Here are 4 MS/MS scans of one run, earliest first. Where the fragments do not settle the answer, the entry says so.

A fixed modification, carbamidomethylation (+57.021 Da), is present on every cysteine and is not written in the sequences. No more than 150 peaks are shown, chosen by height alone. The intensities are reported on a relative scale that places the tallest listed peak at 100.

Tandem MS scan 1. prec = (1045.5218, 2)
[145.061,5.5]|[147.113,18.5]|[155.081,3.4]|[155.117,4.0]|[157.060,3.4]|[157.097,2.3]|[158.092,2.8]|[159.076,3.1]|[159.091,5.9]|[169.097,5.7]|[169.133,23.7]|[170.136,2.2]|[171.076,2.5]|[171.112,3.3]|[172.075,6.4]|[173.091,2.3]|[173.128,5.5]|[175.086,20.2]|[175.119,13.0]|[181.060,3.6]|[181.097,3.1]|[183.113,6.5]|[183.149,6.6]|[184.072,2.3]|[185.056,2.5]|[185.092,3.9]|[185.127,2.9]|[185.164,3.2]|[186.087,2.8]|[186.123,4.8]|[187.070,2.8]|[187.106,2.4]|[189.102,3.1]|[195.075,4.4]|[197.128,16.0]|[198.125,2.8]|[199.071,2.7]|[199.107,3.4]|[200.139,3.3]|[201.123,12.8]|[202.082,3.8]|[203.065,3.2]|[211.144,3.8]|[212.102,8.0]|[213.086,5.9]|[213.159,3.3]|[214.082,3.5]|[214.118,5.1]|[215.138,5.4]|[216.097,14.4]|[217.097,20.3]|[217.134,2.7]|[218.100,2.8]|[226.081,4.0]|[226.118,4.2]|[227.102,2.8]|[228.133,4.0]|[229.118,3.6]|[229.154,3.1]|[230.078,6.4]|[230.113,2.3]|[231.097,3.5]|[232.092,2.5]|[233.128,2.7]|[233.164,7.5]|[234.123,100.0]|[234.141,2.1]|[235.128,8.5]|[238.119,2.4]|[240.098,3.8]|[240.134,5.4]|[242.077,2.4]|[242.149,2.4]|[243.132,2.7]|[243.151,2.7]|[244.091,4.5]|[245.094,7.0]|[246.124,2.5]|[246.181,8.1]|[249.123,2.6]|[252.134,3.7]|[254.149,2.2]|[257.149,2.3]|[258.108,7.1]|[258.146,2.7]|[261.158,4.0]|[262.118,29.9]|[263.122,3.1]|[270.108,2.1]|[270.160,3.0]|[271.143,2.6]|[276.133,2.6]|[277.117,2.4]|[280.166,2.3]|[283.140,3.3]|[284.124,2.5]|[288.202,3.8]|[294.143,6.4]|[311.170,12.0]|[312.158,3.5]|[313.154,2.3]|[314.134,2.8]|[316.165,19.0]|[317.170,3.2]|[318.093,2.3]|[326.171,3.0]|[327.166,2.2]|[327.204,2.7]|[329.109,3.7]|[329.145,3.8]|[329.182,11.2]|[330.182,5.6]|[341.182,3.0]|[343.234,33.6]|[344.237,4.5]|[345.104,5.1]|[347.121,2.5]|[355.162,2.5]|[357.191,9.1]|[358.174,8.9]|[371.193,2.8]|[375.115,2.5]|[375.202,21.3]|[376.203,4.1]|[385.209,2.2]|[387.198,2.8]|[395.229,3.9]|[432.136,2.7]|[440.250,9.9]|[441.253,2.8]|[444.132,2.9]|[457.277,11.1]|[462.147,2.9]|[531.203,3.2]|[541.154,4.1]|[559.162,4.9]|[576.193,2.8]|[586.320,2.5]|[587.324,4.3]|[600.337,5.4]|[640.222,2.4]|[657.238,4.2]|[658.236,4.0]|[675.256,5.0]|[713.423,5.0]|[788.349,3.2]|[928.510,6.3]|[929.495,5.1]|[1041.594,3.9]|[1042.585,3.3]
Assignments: 147.11 [y1], 214.08 [internal SGS-H2O], 229.15 [y2-NH3], 232.09 [internal SGS], 234.12 [a2], 235.13 [a2+i], 240.13 [internal LSG-H2O], 245.09 [b2-NH3], 246.18 [y2], 258.15 [internal LSG], 262.12 [b2], 263.12 [b2+i], 311.17 [internal NPV], 318.09 [internal SDD], 327.20 [internal NVI], 329.15 [internal DNV], 329.18 [internal ISQ], 343.23 [y3], 344.24 [y3+i], 345.10 [internal DDN], 347.12 [internal SGSD], 355.16 [internal E(+14.02)NP], 357.19 [b3-H2O], 358.17 [b3-NH3], 371.19 [internal IE(+14.02)N], 375.12 [internal GSDD], 375.20 [b3], 376.20 [b3+i], 385.21 [internal QIE(+14.02)], 432.14 [internal SDDN], 440.25 [y4-NH3], 441.25 [y4-NH3+i], 457.28 [y4], 600.34 [y5], 713.42 [y6], 928.51 [y8], 1041.59 [y9]
Proposed sequence: NFLSGSDDNVISQIE(+14.02)NPVK (prob. 0.90)
Precursor error: -1.8 ppm; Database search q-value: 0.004; Precursor neutral mass: 2089.029 Da

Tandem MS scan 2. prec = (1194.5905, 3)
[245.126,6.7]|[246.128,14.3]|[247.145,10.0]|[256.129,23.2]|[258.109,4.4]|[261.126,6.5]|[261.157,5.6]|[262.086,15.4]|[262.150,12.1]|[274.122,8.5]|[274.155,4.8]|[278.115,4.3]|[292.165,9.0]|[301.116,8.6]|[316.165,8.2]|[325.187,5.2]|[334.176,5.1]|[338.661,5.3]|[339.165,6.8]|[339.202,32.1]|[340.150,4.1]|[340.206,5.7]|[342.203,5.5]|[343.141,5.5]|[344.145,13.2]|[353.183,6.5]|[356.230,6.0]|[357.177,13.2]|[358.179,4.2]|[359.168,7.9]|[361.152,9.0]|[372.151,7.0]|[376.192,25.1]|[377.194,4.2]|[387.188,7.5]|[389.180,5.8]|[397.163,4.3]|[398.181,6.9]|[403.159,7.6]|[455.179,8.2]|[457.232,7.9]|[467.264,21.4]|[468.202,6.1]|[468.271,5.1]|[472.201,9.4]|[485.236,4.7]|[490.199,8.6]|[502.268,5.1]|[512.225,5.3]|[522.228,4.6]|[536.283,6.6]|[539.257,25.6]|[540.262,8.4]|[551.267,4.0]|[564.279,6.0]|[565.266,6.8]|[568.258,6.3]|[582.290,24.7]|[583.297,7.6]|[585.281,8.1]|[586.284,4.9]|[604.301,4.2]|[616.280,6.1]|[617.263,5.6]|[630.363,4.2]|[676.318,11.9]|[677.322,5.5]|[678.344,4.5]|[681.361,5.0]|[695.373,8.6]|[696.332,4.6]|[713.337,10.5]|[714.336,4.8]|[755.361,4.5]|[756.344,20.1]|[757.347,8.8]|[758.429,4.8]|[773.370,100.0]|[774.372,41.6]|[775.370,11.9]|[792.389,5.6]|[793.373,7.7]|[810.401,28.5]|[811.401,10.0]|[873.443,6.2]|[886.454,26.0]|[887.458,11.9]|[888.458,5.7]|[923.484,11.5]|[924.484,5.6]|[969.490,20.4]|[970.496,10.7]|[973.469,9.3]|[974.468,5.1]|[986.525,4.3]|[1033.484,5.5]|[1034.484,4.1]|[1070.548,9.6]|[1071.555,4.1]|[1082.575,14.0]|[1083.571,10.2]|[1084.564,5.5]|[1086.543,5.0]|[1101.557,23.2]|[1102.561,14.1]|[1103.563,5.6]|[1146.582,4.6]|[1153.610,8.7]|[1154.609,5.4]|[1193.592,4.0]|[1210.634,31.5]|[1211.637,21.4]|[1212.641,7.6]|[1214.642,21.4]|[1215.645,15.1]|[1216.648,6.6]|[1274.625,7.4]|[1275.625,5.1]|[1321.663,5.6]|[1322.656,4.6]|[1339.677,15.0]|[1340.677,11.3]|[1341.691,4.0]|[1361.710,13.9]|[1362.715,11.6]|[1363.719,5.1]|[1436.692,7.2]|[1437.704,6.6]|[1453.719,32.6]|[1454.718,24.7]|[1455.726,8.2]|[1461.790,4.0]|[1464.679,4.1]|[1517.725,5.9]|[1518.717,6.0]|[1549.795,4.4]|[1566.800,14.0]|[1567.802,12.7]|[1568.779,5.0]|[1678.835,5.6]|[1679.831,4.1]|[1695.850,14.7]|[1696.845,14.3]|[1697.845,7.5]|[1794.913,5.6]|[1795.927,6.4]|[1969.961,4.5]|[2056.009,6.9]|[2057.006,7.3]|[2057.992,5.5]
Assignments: nothing assigned
Proposed sequence: unknown
Precursor neutral mass: 3580.750 Da

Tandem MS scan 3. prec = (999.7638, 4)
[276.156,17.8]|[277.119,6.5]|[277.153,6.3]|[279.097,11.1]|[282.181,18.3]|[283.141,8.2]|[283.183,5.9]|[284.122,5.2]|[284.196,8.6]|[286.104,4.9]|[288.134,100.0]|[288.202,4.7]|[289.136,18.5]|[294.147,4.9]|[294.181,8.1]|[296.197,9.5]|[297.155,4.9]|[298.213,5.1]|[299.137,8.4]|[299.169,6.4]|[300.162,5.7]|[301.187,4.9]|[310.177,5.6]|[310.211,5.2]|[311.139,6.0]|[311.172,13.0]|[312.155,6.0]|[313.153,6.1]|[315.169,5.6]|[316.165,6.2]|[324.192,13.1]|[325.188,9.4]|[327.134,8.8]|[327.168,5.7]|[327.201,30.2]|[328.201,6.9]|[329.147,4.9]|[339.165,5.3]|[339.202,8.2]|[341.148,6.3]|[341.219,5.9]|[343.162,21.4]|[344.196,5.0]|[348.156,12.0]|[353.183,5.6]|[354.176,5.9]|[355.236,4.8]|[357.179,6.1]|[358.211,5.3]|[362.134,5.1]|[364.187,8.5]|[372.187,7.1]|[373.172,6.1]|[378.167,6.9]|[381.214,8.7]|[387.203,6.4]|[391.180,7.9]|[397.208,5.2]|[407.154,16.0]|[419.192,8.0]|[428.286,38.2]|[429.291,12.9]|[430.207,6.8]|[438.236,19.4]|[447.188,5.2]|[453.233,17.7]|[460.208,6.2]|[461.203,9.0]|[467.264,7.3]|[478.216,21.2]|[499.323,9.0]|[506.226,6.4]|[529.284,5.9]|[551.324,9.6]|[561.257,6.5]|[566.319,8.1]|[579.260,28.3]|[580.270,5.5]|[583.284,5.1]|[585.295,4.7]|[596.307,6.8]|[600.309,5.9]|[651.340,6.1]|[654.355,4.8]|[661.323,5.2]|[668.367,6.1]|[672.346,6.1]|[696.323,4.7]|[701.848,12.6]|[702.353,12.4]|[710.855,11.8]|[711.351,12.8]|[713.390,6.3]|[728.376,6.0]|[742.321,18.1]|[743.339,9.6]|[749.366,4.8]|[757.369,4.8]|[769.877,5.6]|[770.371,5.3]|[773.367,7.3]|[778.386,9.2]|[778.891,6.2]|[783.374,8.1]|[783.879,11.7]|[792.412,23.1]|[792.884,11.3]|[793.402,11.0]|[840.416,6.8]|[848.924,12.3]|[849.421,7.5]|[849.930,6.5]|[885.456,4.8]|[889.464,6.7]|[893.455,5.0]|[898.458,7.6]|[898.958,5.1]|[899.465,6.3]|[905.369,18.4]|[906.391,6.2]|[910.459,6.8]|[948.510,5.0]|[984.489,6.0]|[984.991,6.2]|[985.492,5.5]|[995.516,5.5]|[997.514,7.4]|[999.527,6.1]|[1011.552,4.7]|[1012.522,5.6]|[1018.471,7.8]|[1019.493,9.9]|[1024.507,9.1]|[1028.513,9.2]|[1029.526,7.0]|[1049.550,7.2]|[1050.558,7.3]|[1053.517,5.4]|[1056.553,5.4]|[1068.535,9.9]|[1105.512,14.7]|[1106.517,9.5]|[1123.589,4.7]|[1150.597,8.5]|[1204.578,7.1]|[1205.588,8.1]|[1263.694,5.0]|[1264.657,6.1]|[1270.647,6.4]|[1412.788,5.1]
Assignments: 324.19 [y6-NH3²⁺], 348.16 [b3], 364.19 [y3-NH3], 381.21 [y3], 419.19 [b4], 438.24 [y4], 551.32 [y5], 701.85 [b13-H2O²⁺], 702.35 [b13-H2O²⁺+i], 710.86 [b13²⁺], 711.35 [b13²⁺+i], 769.88 [y14-NH3²⁺], 783.37 [b14-H2O²⁺], 783.88 [b14-NH3²⁺], 840.42 [b15-NH3²⁺], 848.92 [b15²⁺], 849.42 [b15²⁺+i], 849.93 [b15²⁺+2i], 889.46 [b16-H2O²⁺], 898.46 [b16²⁺], 898.96 [b16²⁺+i], 899.47 [b16²⁺+2i], 948.51 [y9-CH4SO], 984.49 [b18²⁺], 984.99 [b18²⁺+i], 985.49 [b18²⁺+2i], 997.51 [b9], 1012.52 [y9], 1019.49 [b19-NH3²⁺], 1050.56 [b10-H2O], 1068.54 [b10], 1205.59 [b11], 1263.69 [y12-CH4SO]
Proposed sequence: AFEALNTHLAHNTYLVGDSVTLADIITTSNM(+15.99)LLGFSK selected as M+2 (prob. 0.90)
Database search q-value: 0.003; Precursor neutral mass: 3995.026 Da (M+2 peak)

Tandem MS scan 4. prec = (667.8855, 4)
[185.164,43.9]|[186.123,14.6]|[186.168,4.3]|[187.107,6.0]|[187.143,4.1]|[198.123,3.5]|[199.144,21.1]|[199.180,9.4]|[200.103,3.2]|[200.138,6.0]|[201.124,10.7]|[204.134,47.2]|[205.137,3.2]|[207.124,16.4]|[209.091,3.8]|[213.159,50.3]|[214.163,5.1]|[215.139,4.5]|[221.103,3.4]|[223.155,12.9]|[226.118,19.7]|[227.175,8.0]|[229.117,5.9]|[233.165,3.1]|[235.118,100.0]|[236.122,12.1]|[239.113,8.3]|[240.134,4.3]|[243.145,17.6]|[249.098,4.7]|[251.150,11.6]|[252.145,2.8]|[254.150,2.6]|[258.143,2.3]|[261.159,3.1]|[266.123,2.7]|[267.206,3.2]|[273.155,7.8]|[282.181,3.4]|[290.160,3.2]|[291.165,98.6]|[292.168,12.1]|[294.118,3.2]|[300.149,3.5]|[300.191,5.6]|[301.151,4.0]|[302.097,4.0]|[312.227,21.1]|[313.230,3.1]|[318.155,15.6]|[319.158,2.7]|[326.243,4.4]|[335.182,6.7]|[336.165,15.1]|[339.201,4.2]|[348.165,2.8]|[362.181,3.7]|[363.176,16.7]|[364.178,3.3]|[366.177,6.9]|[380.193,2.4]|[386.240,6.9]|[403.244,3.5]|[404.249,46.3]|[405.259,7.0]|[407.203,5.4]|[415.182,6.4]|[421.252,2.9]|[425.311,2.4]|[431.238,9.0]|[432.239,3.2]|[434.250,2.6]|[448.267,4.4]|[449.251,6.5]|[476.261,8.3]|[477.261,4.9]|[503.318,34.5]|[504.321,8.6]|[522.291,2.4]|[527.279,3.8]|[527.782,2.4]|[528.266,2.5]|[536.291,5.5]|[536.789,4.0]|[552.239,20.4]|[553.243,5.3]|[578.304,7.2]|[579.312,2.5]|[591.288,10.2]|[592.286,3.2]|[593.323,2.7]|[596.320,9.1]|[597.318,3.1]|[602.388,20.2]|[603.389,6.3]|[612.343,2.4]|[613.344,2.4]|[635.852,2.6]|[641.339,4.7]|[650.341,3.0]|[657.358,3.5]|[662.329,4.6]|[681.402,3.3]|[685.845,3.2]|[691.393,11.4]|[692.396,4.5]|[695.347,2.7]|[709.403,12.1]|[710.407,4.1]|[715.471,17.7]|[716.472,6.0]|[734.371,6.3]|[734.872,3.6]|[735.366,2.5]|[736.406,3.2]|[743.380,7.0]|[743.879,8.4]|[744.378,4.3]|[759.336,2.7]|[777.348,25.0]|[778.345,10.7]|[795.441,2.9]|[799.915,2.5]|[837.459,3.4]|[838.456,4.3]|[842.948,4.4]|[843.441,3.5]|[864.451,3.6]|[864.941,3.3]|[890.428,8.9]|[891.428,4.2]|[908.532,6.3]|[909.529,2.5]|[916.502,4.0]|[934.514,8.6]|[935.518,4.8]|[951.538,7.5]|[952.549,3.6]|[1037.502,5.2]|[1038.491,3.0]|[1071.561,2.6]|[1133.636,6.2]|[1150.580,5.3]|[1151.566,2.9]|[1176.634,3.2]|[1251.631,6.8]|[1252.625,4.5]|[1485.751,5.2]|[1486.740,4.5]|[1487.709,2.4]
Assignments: 186.12 [y2-H2O], 187.11 [y2-NH3], 204.13 [y2], 205.14 [y2+i], 226.12 [b2-NH3], 240.13 [internal LSG-H2O], 243.15 [b2], 258.14 [internal LSG], 273.16 [y3-H2O], 282.18 [internal VLS-H2O], 291.17 [y3], 292.17 [y3+i], 300.19 [internal VLS], 302.10 [internal DAD], 312.23 [internal LVV], 313.23 [internal LVV+i], 318.16 [internal PHT-H2O], 319.16 [internal PHT-H2O+i], 326.24 [internal ILV], 336.17 [internal PHT], 339.20 [internal LPQ], 363.18 [internal PQH], 364.18 [internal PQH+i], 366.18 [internal HID], 386.24 [y4-H2O], 404.25 [y4], 415.18 [internal IDAD], 425.31 [internal ILVV], 449.25 [internal PHTI], 476.26 [internal LPQH], 477.26 [internal LPQH+i], 503.32 [y5], 504.32 [y5+i], 578.30 [b5], 579.31 [b5+i], 591.29 [internal PQHID], 592.29 [internal PQHID+i], 596.32 [internal PHTIF], 597.32 [internal PHTIF+i], 602.39 [y6], 603.39 [y6+i], 657.36 [b11²⁺], 662.33 [internal PQHIDA], 691.39 [b6], 692.40 [b6+i], 709.40 [internal PHTIFL], 710.41 [internal PHTIFL+i], 715.47 [y7], 716.47 [y7+i], 838.46 [b7], 864.45 [b15²⁺], 934.51 [b8-NH3], 935.52 [b8-NH3+i], 951.54 [b8], 952.55 [b8+i]
Proposed sequence: AK(+43.01)PHTIFLPQHIDADLILVVLSGK (prob. 0.50) / (+43.01)-AKPHTIFLPQHIDADLILVVLSGK (prob. 0.35)
Positional isomers that this scan does not fully resolve.
Precursor neutral mass: 2667.513 Da

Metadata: The digestion used trypsin. The experiment used HCD for fragmentation.